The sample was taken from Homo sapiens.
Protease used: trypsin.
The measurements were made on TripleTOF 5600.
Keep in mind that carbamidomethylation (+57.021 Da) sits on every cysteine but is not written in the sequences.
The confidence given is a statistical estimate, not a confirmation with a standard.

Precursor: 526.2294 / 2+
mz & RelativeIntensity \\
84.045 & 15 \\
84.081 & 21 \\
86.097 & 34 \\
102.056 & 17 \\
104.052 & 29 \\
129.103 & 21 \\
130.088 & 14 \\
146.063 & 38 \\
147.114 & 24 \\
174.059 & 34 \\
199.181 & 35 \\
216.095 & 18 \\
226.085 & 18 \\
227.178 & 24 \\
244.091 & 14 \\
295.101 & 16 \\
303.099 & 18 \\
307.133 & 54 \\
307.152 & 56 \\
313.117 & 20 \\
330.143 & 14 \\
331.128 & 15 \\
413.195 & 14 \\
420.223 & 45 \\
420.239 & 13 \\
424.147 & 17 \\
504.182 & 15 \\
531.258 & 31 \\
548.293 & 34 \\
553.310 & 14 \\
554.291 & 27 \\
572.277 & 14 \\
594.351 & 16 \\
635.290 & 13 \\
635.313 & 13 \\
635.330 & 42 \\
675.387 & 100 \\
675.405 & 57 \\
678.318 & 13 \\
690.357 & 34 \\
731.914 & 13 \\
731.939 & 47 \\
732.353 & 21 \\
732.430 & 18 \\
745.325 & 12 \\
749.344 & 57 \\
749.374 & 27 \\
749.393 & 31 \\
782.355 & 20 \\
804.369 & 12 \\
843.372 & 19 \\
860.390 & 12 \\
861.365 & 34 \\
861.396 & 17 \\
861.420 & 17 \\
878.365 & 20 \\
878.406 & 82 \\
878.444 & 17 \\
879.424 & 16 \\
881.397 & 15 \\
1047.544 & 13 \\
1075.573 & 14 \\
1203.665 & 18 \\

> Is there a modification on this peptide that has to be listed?
Yes, report acetylation on the N-terminus.

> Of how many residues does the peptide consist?
A total of 8 residues.

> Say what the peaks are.
147.114 → y1 +K
420.223 → y3 +LC
548.293 → y4 +Q
635.313 → y5 +S
749.374 → y6 +N
878.406 → y7 +E
174.059 → b1 +[Acetyl]-M
303.099 → b2 +E
504.182 → b4 +NS
745.325 → b6 +QL
129.103 → y1-H2O
130.088 → y1-NH3
531.258 → y4-NH3
732.353 → y6-NH3
860.390 → y7-H2O
861.365 → y7-NH3
146.063 → a1
313.117 → int. ENS-H2O
330.143 → int. NSQ
331.128 → int. ENS
84.045 → immonium E-H2O
84.081 → immonium K-NH3
86.097 → immonium L/I
102.056 → immonium E
104.052 → immonium M

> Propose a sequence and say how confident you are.
[Acetyl]-MENSQLCK (99%)

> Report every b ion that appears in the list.
b1, b2, b4 and b6.

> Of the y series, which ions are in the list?
y1, y3, y4, y5, y6 and y7.

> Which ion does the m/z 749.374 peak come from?
At m/z 749.374 the ion is y6, which denotes the last 6 residues (NSQLCK), charge 1+.